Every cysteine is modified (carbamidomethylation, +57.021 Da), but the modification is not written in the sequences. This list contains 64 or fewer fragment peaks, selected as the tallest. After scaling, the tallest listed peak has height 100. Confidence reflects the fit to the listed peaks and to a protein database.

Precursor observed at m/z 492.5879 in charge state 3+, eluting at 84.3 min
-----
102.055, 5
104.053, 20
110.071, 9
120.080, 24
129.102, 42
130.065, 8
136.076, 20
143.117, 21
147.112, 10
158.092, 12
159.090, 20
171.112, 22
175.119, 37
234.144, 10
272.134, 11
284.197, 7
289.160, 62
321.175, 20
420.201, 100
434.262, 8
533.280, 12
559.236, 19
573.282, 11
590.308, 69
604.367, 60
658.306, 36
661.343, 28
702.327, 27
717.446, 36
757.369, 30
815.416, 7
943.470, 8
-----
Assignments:
y1: 175.119
y3: 289.160
y4: 420.201
y5: 533.280
y6: 590.308
y7: 661.343
b5: 573.282
b6: 702.327
b7: 815.416
b9: 943.470
y1-NH3: 158.092
y3-NH3: 272.134
int. GL-CO: 143.117
int. GL: 171.112
E immonium: 102.055
M immonium: 104.053
Proposed sequence: SDLKEQ(+0.98)LAGLMGGR
Conf.: 0.95
Calculated mass: 1474.7450 Da
Cleavages seen: 8 of 13
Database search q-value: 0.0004
Protein's organism: Streptococcus mutans
Measured neutral mass: 1474.742 Da

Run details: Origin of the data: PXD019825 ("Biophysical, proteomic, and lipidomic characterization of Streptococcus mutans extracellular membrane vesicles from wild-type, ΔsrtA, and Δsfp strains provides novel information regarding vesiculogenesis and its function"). Material from Streptococcus mutans serotype C was analysed. Recorded for this sample: material: cytoplasmic membrane; medium: Terleckyj defined medium; genotype: srtA deletion. Cleavage enzyme: trypsin. Run on Q Exactive HF.